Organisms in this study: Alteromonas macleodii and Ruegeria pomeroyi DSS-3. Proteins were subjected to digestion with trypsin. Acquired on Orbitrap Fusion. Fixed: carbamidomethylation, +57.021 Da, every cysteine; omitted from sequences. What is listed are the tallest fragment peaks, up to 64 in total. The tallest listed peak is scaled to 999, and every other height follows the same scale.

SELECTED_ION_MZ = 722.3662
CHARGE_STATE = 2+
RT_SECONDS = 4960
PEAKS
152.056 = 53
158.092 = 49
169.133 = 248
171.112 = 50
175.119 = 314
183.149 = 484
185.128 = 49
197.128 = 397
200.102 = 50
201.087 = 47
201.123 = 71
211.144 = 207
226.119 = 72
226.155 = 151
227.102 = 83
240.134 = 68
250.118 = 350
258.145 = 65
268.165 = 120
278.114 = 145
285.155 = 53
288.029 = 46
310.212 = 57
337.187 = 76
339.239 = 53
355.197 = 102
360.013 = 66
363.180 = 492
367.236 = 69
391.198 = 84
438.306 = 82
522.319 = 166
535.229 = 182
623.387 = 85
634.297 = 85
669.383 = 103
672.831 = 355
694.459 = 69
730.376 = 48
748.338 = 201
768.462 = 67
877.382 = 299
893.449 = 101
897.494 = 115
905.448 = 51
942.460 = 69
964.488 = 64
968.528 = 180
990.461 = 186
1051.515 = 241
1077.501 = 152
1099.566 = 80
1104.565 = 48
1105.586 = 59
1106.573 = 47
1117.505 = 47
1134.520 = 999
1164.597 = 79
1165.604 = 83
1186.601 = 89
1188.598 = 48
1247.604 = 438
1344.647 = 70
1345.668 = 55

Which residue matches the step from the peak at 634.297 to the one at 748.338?
Taking the difference yields 114.041, in agreement with asparagine (N), residue mass 114.043.

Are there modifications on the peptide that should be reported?
Modifications to report: none.

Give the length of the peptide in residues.
14 residues in total.

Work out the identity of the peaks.
175.12,y1
363.18,y3
535.23,y5
634.30,y6
748.34,y7
877.38,y8
990.46,y9
1077.50,y10
1134.52,y11
1247.60,y12
1344.65,y13
672.83,y13^2+
197.13,b2
310.21,b3
367.24,b4
158.09,y1-NH3
169.13,a2
339.24,a4
171.11,internal IG
183.15,internal PI-CO
201.12,internal SL
211.14,internal PI
240.13,internal IGS-H2O
258.15,internal IGS
268.17,internal PIG
355.20,internal PIGS

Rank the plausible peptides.
* VPIGSLENVGDGMR, 99%

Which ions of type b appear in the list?
b2, b3 and b4.

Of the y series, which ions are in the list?
y1, y3, y5, y6, y7, y8, y9, y10, y11, y12 and y13.

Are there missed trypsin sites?
Count: 0.